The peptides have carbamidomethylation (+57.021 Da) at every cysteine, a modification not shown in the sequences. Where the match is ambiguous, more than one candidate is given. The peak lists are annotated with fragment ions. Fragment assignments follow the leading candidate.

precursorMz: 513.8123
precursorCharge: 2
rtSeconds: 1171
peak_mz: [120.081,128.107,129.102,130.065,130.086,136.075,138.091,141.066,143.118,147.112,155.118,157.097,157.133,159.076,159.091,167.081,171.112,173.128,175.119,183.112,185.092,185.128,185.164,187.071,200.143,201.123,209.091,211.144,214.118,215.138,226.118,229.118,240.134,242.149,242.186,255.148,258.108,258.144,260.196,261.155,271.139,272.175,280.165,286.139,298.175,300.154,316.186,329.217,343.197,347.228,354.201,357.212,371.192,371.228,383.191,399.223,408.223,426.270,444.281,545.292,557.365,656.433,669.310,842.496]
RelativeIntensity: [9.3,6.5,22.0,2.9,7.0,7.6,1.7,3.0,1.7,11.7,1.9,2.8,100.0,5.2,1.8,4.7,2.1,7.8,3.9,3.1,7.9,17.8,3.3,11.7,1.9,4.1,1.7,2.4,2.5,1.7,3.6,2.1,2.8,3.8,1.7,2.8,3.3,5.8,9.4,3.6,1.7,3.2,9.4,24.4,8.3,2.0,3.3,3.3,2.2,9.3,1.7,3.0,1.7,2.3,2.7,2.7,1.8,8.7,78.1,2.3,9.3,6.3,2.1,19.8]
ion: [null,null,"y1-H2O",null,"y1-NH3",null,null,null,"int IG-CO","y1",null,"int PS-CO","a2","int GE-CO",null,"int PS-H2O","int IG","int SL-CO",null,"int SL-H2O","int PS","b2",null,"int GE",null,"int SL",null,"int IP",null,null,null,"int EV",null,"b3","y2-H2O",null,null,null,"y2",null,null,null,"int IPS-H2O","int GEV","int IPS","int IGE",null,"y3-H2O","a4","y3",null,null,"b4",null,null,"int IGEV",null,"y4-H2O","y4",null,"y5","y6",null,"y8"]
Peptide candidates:
#1 AIGEVIPSLK 99%
Molecular formula: C47H83N11O14 | Calculated mass: 1025.6121 Da | Matched intensity: 81% | Cleavages seen: 8 of 9 | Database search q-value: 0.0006 | Measured neutral mass: 1025.610 Da

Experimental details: The study's record names Candidatus Kuenenia stuttgartensis and Candidatus Brocadia sapporoensis. Sample details: material: enrichment culture biomass. Proteins were subjected to digestion with trypsin. Acquisition details: instrument Q Exactive, fragmentation HCD.